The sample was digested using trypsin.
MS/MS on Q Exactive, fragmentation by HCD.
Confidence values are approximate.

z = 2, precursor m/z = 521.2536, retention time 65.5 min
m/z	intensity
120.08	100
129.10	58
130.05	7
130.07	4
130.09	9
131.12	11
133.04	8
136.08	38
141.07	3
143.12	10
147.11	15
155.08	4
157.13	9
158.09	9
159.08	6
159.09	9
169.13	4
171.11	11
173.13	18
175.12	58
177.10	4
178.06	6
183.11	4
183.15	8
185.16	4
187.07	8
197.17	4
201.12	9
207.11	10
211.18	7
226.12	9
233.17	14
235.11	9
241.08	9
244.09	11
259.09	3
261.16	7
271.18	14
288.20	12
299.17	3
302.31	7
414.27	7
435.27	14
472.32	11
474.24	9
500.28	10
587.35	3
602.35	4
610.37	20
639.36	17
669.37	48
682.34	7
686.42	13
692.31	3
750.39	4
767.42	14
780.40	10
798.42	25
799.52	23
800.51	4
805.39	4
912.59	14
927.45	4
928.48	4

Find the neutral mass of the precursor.
M = (m/z − 1.00728) × 2 = 1040.493 Da.

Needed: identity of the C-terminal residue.
The residue is arginine (R).

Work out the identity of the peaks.
- 175.12: y1
- 288.20: y2
- 435.27: y3
- 669.37: y5
- 798.42: y6
- 927.45: y7
- 244.09: b3
- 158.09: y1-NH3
- 271.18: y2-NH3
- 780.40: y6-H2O
- 120.08: F immonium

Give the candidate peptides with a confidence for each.
GGEEFSFLR
Est. probability: 0.99

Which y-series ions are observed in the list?
y1, y2, y3, y5, y6 and y7.

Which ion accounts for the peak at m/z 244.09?
The ion b3 accounts for m/z 244.09: the first 3 residues (GGE), charge 1+.

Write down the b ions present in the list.
b3.

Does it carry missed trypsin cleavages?
Count: 0.